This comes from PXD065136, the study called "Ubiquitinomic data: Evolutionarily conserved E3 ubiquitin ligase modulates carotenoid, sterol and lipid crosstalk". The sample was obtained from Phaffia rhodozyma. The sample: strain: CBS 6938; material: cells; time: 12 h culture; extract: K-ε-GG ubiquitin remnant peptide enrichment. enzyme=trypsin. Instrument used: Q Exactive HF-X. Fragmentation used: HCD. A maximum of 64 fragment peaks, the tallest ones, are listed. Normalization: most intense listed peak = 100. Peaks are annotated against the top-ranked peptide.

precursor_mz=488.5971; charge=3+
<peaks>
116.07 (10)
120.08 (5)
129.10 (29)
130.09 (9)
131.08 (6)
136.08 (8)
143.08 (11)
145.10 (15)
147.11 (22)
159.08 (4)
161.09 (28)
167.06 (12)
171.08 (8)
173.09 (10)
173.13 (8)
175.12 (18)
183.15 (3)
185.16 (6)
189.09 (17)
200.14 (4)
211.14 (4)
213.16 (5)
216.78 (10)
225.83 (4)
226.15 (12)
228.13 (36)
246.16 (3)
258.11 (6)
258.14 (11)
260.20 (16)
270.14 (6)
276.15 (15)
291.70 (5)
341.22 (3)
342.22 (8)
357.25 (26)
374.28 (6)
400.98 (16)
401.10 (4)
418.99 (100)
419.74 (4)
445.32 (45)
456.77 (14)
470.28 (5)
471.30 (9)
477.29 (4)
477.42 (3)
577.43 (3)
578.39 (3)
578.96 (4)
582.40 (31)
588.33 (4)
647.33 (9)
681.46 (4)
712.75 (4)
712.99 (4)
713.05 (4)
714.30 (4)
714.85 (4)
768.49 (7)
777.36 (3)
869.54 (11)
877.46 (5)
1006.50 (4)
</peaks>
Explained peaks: {"147.11": "y_1+", "260.20": "y_2+", "357.25": "y_3+", "582.40": "y_5+", "291.70": "y_5++", "681.46": "y_6+", "768.49": "y_7+", "869.54": "y_8+", "189.09": "b_2+", "129.10": "y_1-H2O+", "130.09": "y_1-NH3+", "171.08": "b_2-H2O+", "161.09": "a_2+"}
Likeliest peptide: TSTSSMTSVPKPLK
Estimated confidence: very strong
Elemental formula: C62H110N16O22S
Calculated monoisotopic mass: 1462.7701 Da
Intensity explained: 30%
Bond coverage: 8 of 13
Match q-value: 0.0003
Source protein: 26S proteasome regulatory subunit RPN1 (A0A0F7SQA7)
Residues: 98-111
Organism: Phaffia rhodozyma
Measured neutral mass: 1462.769 Da
Residues whose order the peaks leave open: T1-S2, T3-M6, P10-K11